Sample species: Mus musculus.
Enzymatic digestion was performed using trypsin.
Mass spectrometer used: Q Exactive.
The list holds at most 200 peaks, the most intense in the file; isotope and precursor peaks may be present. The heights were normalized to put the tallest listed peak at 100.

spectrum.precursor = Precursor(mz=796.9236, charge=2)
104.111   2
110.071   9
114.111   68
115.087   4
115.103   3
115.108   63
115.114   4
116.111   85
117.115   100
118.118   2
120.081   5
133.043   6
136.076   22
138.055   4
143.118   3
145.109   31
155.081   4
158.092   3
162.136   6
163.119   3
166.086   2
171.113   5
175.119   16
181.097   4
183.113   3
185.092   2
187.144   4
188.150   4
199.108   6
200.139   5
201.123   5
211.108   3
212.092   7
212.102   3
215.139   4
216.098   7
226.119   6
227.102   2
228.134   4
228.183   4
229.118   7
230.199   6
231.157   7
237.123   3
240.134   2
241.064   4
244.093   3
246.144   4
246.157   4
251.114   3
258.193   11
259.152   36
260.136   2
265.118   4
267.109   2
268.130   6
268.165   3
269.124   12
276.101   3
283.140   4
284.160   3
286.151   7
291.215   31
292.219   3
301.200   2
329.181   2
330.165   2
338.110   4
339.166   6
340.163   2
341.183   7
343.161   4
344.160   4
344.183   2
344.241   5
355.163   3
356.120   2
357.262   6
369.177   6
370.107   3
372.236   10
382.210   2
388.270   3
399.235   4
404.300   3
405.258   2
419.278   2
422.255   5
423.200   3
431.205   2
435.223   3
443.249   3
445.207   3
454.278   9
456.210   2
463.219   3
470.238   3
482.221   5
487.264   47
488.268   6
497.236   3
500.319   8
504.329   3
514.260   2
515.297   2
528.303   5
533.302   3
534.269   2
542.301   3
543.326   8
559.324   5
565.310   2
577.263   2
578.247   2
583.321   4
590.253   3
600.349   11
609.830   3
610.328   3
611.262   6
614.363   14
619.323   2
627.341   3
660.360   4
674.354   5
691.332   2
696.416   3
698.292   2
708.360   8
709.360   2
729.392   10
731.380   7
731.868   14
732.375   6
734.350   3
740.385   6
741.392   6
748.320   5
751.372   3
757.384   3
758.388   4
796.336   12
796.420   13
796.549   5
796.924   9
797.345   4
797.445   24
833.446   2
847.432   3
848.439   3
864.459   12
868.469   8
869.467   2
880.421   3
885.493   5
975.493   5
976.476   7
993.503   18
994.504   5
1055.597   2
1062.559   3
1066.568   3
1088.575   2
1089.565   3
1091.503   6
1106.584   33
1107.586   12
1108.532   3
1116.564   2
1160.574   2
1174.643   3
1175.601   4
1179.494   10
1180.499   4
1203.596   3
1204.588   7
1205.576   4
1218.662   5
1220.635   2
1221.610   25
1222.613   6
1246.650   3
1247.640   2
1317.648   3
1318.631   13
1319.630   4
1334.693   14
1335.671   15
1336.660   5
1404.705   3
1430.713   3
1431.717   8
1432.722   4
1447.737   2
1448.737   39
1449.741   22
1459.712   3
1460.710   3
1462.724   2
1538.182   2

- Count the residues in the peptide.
  Peptide length = 12 residues.

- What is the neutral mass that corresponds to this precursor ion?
  1591.833 Da; that is (m/z − 1.00728) times 2.

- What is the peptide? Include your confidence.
    [iTRAQ4plex]-NLDIERPTYTNL 99%

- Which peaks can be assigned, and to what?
  reporter ion	114.111
reporter ion	115.103
reporter ion	115.108
reporter ion	115.114
reporter ion	116.111
reporter ion	117.115
reporter ion M+1	118.118
immonium Y	136.076
intact tag	145.109
y2-18	228.134
y2-17	229.118
a1	231.157
y2	246.144
b1	259.152
y3-18	329.181
y3-17	330.165
a2	344.241
b2	372.236
int. IER	399.235
b6^2	443.249
int. PTYT	463.219
b3-17	470.238
b3	487.264
b3 M+1	488.268
int. DIER	514.260
b8-18^2	533.302
b8^2	542.301
int. PTYTN	577.263
b4-17	583.321
b4	600.349
b10^2	674.354
y6-17	691.332
y6	708.360
y6 M+1	709.360
b5	729.392
b11^2	731.380
precursor^2	796.924
y7-17	847.432
y7-17 M+1	848.439
y7	864.459
b6-17	868.469
b6-17 M+1	869.467
b6	885.493
y8-18	975.493
y8-17	976.476
y8	993.503
y8 M+1	994.504
b8-17	1066.568
y9-18	1088.575
y9-17	1089.565
y9	1106.584
y9 M+1	1107.586
y10-18	1203.596
y10-17	1204.588
a9	1218.662
y10	1221.610
y10 M+1	1222.613
b9	1246.650
y11	1334.693

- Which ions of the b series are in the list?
  b1, b2, b3, b4, b5, b6, b8, b9, b10 and b11.

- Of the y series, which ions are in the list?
  y2, y6, y7, y8, y9, y10 and y11.

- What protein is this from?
  Tubulin alpha-1A chain (Tuba1a, P68369), residues 216 to 227; it is shared, with other genes numbering 7.